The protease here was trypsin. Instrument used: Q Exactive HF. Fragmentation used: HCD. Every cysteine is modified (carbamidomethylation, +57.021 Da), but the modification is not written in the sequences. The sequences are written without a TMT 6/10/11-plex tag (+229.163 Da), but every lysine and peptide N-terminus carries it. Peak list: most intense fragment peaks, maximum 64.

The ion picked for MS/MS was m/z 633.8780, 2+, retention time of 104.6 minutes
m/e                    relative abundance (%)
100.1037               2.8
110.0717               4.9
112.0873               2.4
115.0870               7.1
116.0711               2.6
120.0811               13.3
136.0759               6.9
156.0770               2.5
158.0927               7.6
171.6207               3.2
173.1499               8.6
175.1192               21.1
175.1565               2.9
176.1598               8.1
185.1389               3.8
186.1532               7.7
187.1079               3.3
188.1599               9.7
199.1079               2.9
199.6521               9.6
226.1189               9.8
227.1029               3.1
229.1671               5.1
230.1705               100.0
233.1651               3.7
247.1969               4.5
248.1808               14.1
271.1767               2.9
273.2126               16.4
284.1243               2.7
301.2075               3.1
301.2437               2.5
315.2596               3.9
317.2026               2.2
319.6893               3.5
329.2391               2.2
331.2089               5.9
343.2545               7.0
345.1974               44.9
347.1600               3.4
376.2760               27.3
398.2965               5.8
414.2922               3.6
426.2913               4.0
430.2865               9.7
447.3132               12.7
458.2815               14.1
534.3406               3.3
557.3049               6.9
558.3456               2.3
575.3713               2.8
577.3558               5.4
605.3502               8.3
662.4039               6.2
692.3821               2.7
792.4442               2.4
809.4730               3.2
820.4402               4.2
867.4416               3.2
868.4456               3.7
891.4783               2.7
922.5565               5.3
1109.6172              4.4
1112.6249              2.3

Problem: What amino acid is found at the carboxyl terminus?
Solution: K = lysine.

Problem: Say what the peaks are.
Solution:
y(1)+ 376.2760
y(2)+ 447.3132
y(3)+ 575.3713
y(4)+ 662.4039
y(5)+ 809.4730
y(6)+ 922.5565
b(1)+ 345.1974
b(2)+ 458.2815
b(3)+ 605.3502
b(4)+ 692.3821
b(5)+ 820.4402
b(6)+ 891.4783
y(3)-NH3+ 558.3456
y(5)-NH3+ 792.4442
a(1)+ 317.2026
a(2)+ 430.2865
a(3)+ 577.3558
immonium F 120.0811
cleaved tag 230.1705

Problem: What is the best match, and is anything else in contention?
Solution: DLFSQAK (confidence 99%)

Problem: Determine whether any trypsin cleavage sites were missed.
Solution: It has none.

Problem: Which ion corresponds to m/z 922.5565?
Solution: Ion: y(6)+. m/z: 922.5565. Corresponds to the last 6 residues (LFSQAK), charge 1+.